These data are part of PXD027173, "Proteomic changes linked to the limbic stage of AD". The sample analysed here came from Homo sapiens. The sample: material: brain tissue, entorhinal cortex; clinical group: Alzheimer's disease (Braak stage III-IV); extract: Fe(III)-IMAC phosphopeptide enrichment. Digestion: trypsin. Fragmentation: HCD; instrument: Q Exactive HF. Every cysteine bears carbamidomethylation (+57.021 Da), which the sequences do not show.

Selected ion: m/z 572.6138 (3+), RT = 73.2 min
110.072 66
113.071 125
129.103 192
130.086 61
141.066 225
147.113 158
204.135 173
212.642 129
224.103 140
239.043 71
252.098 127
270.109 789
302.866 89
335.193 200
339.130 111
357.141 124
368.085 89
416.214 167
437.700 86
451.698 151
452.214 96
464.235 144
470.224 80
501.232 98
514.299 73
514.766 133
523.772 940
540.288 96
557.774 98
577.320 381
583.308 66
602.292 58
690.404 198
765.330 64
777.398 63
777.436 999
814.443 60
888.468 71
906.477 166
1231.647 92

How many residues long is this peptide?
The peptide is 14 residues long.

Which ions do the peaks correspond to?
147.113 (y1 +K) | 204.135 (y2 +G) | 416.214 (y4 +PD) | 602.292 (y5 +W) | 814.443 (y7 +VI) | 583.308 (y10^2+ +VDH) | 765.330 (b6) | 451.698 (b7^2+ +H) | 501.232 (b8^2+ +V) | 557.774 (b9^2+ +I) | 129.103 (y1-18) | 130.086 (y1-17) | 110.072 (immonium H)

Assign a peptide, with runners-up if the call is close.
VRS[+79.9663]QVDHVIWPDGK
P(correct): 99%
Could also be: -

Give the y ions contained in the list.
y1, y2, y4, y5, y7 and y10.

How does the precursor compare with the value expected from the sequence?
m/z (calc) = 572.6137; error = +0.2 ppm.

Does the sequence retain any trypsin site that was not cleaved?
1, C-terminal to R2.